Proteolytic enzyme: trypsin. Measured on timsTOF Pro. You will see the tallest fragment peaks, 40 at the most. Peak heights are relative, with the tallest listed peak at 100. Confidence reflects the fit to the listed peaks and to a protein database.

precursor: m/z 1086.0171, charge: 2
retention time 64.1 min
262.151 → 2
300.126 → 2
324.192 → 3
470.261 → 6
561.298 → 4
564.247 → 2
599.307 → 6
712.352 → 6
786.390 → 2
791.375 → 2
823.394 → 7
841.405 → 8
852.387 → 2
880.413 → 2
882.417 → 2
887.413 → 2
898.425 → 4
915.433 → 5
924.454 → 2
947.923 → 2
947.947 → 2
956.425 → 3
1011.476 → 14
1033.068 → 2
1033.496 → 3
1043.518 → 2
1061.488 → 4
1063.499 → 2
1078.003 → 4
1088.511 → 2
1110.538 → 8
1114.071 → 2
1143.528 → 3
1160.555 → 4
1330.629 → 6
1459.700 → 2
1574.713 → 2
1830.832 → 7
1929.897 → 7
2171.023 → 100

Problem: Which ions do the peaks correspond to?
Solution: 2171.02 is p, 1011.48 is y_9, 1110.54 is y_10, 841.41 is b_7, 823.39 is y_7, 1330.63 is y_12, 599.31 is b_5, 470.26 is b_4, 1160.56 is b_10, 561.30 is y_5, 898.43 is b_8, 1061.49 is b_9, 324.19 is b_3-H2O, 1143.53 is b_10-NH3, 1033.50 is a_9, 262.15 is y_2, 880.41 is b_8-H2O

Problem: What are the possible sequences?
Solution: ELVQENQGYVSTDFDAISR
Confidence: 99%

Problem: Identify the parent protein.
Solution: Phosphoglycerol transferase MdoB (SAMN05444388_1256, A0A1M6Y1X4), residues 250 to 268.